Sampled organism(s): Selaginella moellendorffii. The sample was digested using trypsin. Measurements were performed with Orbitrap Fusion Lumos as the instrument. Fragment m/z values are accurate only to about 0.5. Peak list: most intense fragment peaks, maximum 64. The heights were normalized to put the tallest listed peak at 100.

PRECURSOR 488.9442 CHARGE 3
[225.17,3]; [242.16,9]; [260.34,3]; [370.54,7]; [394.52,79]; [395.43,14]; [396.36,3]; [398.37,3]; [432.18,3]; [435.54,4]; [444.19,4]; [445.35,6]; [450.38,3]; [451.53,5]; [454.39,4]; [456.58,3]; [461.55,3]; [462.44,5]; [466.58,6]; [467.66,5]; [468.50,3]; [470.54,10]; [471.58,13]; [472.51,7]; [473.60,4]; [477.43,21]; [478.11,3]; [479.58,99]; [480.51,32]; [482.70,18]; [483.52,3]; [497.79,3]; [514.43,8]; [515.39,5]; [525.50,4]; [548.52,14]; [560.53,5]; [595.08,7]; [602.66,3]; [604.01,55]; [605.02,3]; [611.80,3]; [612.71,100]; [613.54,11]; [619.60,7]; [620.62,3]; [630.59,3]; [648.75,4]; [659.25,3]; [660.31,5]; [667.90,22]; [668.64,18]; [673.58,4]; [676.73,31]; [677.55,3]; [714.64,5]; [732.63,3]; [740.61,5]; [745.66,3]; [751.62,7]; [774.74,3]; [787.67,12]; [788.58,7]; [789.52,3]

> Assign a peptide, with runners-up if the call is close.
IQQIIESQAAVHK
Conf.: 99%

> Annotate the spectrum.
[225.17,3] n/a; [242.16,9] b2; [260.34,3] n/a; [370.54,7] n/a; [394.52,79] n/a; [395.43,14] n/a; [396.36,3] n/a; [398.37,3] n/a; [432.18,3] n/a; [435.54,4] n/a; [444.19,4] n/a; [445.35,6] n/a; [450.38,3] n/a; [451.53,5] n/a; [454.39,4] y4; [456.58,3] n/a; [461.55,3] n/a; [462.44,5] n/a; [466.58,6] n/a; [467.66,5] n/a; [468.50,3] n/a; [470.54,10] b8 2+; [471.58,13] n/a; [472.51,7] n/a; [473.60,4] n/a; [477.43,21] n/a; [478.11,3] n/a; [479.58,99] n/a; [480.51,32] n/a; [482.70,18] n/a; [483.52,3] n/a; [497.79,3] n/a; [514.43,8] n/a; [515.39,5] n/a; [525.50,4] n/a; [548.52,14] y10 2+; [560.53,5] n/a; [595.08,7] n/a; [602.66,3] n/a; [604.01,55] n/a; [605.02,3] n/a; [611.80,3] n/a; [612.71,100] y11 2+; [613.54,11] n/a; [619.60,7] n/a; [620.62,3] n/a; [630.59,3] n/a; [648.75,4] n/a; [659.25,3] n/a; [660.31,5] n/a; [667.90,22] n/a; [668.64,18] n/a; [673.58,4] n/a; [676.73,31] y12 2+; [677.55,3] n/a; [714.64,5] n/a; [732.63,3] n/a; [740.61,5] n/a; [745.66,3] n/a; [751.62,7] n/a; [774.74,3] n/a; [787.67,12] n/a; [788.58,7] n/a; [789.52,3] n/a

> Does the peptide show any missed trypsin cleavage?
No, none.